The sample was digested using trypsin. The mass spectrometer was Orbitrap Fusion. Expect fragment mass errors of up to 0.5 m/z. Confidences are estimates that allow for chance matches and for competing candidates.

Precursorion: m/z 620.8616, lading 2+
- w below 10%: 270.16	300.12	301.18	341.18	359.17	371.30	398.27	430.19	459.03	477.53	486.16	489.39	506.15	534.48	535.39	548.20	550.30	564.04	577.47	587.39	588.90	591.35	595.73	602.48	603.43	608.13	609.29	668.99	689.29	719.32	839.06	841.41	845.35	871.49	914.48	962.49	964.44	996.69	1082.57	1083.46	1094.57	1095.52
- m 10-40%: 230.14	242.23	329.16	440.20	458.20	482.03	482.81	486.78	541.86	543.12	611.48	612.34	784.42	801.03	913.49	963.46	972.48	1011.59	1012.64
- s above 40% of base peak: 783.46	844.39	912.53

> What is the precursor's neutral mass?
Subtract 1.00728 from the m/z and multiply the result by 2: 1239.709 Da.

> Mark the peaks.
ion	m/z
y3	359.17
y5	587.39
y7	783.46
y8	912.53
y9	1011.59
y10	1082.57
y10++	541.86
y11++	577.47
b3	230.14
b4	329.16
b5	458.20
b11	1094.57
y3-H2O	341.18
b5-H2O	440.20
a4	301.18
a5	430.19
b5 13C	459.03
y7 13C	784.42
y8 13C	913.49
y9 13C	1012.64
y10 13C	1083.46
b11 13C	1095.52

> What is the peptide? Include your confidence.
SAAVEPVEVLVK [0.98]

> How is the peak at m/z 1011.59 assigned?
The m/z 1011.59 peak is y9, meaning the last 9 residues (VEPVEVLVK), charge 1+.

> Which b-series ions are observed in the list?
b3, b4, b5 and b11.

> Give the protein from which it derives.
GST N-terminal domain-containing protein (KP509_22G075700, A0A8T2S6J9), residues 77 to 88.

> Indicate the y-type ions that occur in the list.
y3, y5, y7, y8, y9, y10 and y11.